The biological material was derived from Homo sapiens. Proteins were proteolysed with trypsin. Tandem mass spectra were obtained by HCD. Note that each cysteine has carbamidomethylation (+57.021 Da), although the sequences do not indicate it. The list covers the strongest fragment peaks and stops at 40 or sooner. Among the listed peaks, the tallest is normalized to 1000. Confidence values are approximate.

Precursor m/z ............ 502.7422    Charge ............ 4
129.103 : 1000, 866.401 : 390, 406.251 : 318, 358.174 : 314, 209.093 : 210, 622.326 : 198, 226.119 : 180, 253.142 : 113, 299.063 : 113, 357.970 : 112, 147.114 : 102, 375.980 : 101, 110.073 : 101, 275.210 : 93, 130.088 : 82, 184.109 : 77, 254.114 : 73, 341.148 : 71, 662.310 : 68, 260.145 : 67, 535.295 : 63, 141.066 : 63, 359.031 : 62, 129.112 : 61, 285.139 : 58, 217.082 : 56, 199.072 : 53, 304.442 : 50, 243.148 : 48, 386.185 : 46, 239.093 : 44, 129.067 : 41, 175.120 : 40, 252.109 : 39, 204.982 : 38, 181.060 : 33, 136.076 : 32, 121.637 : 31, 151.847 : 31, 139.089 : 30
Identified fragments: 147.114 [y1+ +K], 275.210 [y2+ +K], 406.251 [y3+ +M], 535.295 [y4+ +E], 622.326 [y5+ +S], 866.401 [y7+ +DE], 243.148 [b2+ +NK], 358.174 [b3+ +D], 129.103 [y1-H2O+], 130.088 [y1-NH3+], 226.119 [b2-NH3+], 341.148 [b3-NH3+], 199.072 [internal ES-H2O], 217.082 [internal ES], 252.109 [internal NH], 260.145 [internal MK], 110.073 [Imm-H], 136.076 [Imm-Y]
Ranking:
1. NKDEKYNHIDESEMKK (0.99)
Molecular formula: C84H134N24O31S; Precursor error: +1.5 ppm; Share of listed intensity explained: 68%; Bonds covered: 8 of 15; Source protein: Heat shock protein 105 kDa (HSPH1, Q92598); Position in protein: 735-750; Observed mass: 2006.940 Da